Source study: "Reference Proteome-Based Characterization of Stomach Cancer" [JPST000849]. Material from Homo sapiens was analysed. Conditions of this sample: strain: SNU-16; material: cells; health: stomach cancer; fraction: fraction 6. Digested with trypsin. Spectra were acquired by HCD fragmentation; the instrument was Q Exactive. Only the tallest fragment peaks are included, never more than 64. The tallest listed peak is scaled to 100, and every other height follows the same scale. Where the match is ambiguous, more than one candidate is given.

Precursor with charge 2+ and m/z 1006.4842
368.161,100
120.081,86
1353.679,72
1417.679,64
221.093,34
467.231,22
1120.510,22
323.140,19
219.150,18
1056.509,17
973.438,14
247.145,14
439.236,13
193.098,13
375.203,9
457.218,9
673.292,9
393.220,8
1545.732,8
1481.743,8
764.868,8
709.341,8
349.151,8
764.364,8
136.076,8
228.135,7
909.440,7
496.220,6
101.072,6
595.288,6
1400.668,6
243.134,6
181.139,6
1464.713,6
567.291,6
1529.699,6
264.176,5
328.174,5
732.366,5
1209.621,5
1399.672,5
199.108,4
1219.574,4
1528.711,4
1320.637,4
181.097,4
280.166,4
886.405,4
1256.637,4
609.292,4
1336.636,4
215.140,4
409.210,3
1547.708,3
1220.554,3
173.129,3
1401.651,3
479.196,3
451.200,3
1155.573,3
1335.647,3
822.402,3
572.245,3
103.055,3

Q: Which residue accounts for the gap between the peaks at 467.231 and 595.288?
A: Subtraction gives 128.057, which matches the residue mass of glutamine (Q) (128.059).

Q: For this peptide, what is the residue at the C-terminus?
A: R (arginine).

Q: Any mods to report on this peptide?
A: Yes. Mods: oxidation on M16 and a heavy SILAC label on R17.

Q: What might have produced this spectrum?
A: GYFVQPTVFSNVTDEM(ox)R(+6)
P(correct): 99%

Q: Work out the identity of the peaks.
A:
b3 368.161
imm(F) 120.081
y12-CH4SO 1353.679
y12 1417.679
b2 221.093
b4 467.231
y9 1120.510
internal FV-CO 219.150
y9-CH4SO 1056.509
y8 973.438
internal FV 247.145
a4 439.236
a2 193.098
internal FVQ 375.203
y3 457.218
y5 673.292
y3-CH4SO 393.220
y13 1545.732
y13-CH4SO 1481.743
y13-H2O++ isotope 764.868
y12++ 709.341
internal FSN 349.151
y13-H2O++ 764.364
imm(Y) 136.076
internal VQ 228.135
y8-CH4SO 909.440
imm(Q) 101.072
b5 595.288
y12-H2O isotope 1400.668
y1 181.139
a5 567.291
y2-CH4SO 264.176
y2 328.174
y12-H2O 1399.672
internal PT 199.108
y10 1219.574
y13-NH3 1528.711
internal PT-H2O 181.097
y7 886.405
y5-CH4SO 609.292
y10-CH4SO 1155.573
y7-CH4SO 822.402
y4 572.245

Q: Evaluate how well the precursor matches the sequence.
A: The m/z should be 1006.4799 in theory, so the error is +4.3 ppm.

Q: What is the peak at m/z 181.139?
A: m/z 181.139 is identified as y1, representing the last residue (R), charge 1+.

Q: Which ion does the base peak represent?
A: Peak at m/z 368.161, assigned b3: the first 3 residues (GYF), charge 1+.

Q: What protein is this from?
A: Aldehyde dehydrogenase 1A1 (ALDH1A1, P00352), residues 379 to 395.